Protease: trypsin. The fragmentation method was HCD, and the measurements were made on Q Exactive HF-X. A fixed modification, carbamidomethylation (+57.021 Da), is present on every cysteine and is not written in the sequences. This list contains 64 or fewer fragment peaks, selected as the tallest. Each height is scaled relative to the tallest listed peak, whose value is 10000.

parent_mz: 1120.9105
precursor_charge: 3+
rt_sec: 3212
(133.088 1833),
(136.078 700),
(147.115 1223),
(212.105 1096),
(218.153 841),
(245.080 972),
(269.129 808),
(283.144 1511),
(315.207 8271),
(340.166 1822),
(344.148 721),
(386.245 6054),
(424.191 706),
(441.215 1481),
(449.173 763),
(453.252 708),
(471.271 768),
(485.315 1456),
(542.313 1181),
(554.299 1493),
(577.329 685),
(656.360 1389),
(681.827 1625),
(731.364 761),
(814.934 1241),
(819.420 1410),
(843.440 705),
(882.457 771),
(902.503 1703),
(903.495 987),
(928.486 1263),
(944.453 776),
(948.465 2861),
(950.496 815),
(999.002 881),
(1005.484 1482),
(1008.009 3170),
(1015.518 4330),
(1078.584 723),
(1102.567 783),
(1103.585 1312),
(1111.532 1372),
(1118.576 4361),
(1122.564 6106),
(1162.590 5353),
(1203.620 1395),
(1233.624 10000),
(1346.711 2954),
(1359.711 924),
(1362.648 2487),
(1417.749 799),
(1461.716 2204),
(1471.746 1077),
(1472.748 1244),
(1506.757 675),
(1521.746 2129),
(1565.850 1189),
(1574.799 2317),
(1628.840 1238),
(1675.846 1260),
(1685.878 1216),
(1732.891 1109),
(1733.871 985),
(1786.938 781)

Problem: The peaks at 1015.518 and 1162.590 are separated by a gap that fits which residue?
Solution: The peaks are 147.072 apart, matching phenylalanine (F) with residue mass 147.068.

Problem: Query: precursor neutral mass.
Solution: By the relation M = (m/z − 1.00728) × 3, M is 3359.710 Da.

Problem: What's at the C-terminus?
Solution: Lysine, symbol K.

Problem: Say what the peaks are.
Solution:
- 136.078: imm. Y
- 147.115: y1
- 212.105: internal PN
- 218.153: y2
- 245.080: internal N(deam)E
- 269.129: internal GPN
- 283.144: internal PNA
- 315.207: y3
- 340.166: internal GPNA
- 344.148: internal N(deam)EV
- 386.245: y4
- 471.271: b5
- 485.315: y5
- 542.313: b6
- 656.360: b7
- 681.827: b13 2+
- 731.364: b14 2+
- 814.934: y16 2+
- 819.420: b8
- 843.440: y17 2+
- 928.486: y9
- 948.465: b9
- 950.496: y19 2+
- 999.002: b20-H2O 2+
- 1005.484: b10
- 1008.009: b20 2+
- 1015.518: y10
- 1118.576: b11
- 1162.590: y11
- 1233.624: y12
- 1346.711: y13
- 1362.648: b13
- 1417.749: y14
- 1461.716: b14
- 1472.748: y29-NH3 2+
- 1574.799: b15
- 1628.840: y16
- 1675.846: b16
- 1685.878: y17
- 1732.891: b17
- 1786.938: y18

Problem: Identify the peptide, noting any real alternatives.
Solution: RAATAANYEGLN(deam)EVLTGPNAIAFSNDDVVAPAK
P(correct): 95%

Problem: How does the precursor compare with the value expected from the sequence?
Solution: Expected m/z 1120.8951; deviation +13.8 ppm.